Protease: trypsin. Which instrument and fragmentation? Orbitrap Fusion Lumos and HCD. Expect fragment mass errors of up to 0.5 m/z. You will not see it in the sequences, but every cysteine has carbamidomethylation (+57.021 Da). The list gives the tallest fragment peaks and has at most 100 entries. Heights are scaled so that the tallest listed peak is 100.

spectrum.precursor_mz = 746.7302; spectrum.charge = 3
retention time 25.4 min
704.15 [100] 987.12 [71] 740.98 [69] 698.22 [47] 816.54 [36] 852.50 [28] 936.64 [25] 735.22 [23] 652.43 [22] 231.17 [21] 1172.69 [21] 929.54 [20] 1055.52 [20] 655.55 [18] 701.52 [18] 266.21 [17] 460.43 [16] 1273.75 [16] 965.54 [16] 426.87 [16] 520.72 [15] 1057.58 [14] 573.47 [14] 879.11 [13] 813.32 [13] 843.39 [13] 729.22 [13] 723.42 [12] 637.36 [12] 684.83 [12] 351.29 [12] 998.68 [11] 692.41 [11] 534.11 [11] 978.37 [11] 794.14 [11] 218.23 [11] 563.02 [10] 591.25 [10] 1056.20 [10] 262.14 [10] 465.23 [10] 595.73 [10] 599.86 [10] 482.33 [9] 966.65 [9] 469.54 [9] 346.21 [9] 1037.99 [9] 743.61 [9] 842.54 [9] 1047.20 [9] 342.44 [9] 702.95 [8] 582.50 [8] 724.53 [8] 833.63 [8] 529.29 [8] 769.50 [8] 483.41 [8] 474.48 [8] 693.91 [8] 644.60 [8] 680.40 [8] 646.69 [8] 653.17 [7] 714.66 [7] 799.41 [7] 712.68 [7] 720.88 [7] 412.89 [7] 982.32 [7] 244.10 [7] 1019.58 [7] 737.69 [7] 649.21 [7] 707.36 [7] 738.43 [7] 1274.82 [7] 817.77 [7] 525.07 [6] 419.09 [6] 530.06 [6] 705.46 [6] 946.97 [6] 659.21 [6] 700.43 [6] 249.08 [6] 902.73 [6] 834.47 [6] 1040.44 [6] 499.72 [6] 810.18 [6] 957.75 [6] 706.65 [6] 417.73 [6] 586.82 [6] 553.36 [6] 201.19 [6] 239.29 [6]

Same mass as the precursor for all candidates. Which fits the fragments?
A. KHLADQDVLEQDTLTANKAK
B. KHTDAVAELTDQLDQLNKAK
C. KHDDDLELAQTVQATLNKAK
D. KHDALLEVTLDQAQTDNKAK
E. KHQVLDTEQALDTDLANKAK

Option B, KHTDAVAELTDQLDQLNKAK.

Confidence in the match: near certain
Marked peaks: 218.23 (y2+) | 346.21 (y3+) | 460.43 (y4+) | 573.47 (y5+) | 701.52 (y6+) | 351.29 (y6++) | 816.54 (y7+) | 929.54 (y8+) | 1057.58 (y9+) | 1172.69 (y10+) | 1273.75 (y11+) | 637.36 (y11++) | 693.91 (y12++) | 794.14 (y14++) | 843.39 (y15++) | 563.02 (y15+++) | 879.11 (y16++) | 936.64 (y17++) | 987.12 (y18++) | 1055.52 (y19++) | 704.15 (y19+++) | 266.21 (b2+) | 482.33 (b4+) | 553.36 (b5+) | 652.43 (b6+) | 723.42 (b7+) | 852.50 (b8+) | 426.87 (b8++) | 965.54 (b9+) | 534.11 (b10++) | 591.25 (b11++) | 655.55 (b12++) | 769.50 (b14++) | 833.63 (b15++) | 946.97 (b17++) | 698.22 (b19+++) | 201.19 (y2-NH3+) | 705.46 (b7-H2O+) | 582.50 (b11-H2O++) | 702.95 (b13-H2O++) | 740.98 (parent-H2O+++) | 966.65 (b9+ iso1) | 1274.82 (y11+ iso1)